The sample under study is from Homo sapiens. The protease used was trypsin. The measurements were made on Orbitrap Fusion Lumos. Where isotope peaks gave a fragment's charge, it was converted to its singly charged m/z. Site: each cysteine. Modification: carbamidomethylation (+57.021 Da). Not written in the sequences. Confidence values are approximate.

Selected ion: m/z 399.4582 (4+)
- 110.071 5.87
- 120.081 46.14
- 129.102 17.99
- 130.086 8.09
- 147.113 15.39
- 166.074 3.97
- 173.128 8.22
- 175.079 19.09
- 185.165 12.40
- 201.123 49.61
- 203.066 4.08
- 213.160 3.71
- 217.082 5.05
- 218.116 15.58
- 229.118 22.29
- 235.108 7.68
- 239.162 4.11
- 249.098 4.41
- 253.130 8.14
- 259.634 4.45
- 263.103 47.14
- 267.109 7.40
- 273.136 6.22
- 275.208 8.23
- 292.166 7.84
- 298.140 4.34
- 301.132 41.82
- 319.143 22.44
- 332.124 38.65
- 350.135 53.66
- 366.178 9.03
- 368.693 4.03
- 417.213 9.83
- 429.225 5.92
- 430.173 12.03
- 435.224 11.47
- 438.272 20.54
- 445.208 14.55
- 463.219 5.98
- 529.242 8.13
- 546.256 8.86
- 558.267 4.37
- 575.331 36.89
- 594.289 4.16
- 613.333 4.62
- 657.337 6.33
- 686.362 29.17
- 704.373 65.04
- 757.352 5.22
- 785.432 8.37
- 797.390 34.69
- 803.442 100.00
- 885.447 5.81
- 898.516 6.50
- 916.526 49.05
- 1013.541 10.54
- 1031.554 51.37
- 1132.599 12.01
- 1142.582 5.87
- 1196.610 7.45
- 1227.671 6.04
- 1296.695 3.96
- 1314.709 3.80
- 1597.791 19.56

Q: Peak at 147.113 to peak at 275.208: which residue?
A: The observed gap, 128.095, agrees with the residue mass of lysine (K), 128.095.

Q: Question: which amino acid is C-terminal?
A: That is lysine (K).

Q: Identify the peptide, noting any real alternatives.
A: {"FDSLTDLVEHYKK": 0.99}

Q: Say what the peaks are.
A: y1 at 147.113; y2 at 275.208; y3 at 438.272; y4 at 575.331; y5 at 704.373; y6 at 803.442; y7 at 916.526; y8 at 1031.554; y9 at 1132.599; b2 at 263.103; b3 at 350.135; b4 at 463.219; y1-H2O at 129.102; y1-NH3 at 130.086; y5-H2O at 686.362; y6-H2O at 785.432; y7-H2O at 898.516; y8-H2O at 1013.541; y10-H2O at 1227.671; y11-H2O at 1314.709; b3-H2O at 332.124; b4-H2O at 445.208; b5-H2O at 546.256; a2 at 235.108; a4 at 435.224; SL-CO internal at 173.128; LV-CO internal at 185.165; SL internal at 201.123; DS internal at 203.066; LV internal at 213.160; TD internal at 217.082; DL internal at 229.118; EH-H2O internal at 249.098; EH internal at 267.109; HY-CO internal at 273.136; YK internal at 292.166; HY internal at 301.132; VEH internal at 366.178; HYK internal at 429.225; EHY internal at 430.173; VEHY internal at 529.242; EHYK internal at 558.267; imm H at 110.071; imm F at 120.081

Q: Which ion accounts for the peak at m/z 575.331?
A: m/z 575.331 is labelled y4, which refers to the last 4 residues (HYKK), charge 1+.

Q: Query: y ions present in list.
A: y1, y2, y3, y4, y5, y6, y7, y8 and y9.

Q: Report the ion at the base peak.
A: The signal at m/z 803.442 is annotated y6: the last 6 residues (VEHYKK), charge 1+.

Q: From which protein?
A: Tyrosine-protein phosphatase non-receptor type 11 (PTPN11, Q06124), residues 187 to 199.